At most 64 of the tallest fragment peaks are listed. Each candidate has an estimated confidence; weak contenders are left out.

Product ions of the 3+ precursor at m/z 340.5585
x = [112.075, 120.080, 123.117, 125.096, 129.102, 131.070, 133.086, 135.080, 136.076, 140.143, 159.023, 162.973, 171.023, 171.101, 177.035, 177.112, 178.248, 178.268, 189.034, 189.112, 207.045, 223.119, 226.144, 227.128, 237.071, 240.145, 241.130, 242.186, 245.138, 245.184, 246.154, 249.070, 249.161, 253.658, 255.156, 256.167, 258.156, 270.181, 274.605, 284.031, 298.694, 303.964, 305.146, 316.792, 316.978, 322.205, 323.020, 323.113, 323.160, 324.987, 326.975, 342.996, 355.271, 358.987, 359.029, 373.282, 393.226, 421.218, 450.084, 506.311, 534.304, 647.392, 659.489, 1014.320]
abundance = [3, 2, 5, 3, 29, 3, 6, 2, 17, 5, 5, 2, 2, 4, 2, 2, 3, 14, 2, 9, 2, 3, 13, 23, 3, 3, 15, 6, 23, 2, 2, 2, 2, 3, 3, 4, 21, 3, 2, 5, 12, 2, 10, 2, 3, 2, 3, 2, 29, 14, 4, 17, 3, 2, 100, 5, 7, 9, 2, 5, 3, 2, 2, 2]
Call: TRYLIKLL - high
Molecular formula: C49H86N12O11 | Mass error: -0.2 ppm | Share of listed intensity explained: 18% | Backbone bonds with an ion: 5 of 7 | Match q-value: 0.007 | Protein's organism: Homo sapiens
Explained peaks:
ion	m/z
y2	245.184
y3	373.282
b2	258.156
b3	421.218
b4	534.304
b5	647.392
y3-H2O	355.271
b2-H2O	240.145
b2-NH3	241.130
a3	393.226
a4	506.311
imm Y	136.076

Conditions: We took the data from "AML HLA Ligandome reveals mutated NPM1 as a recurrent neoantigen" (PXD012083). Derived from Homo sapiens. Sample conditions: clinical group: acute myeloid leukemia; extract: HLA-bound peptides (immunoprecipitation). There was no protease digestion in this experiment. The fragments were produced by HCD.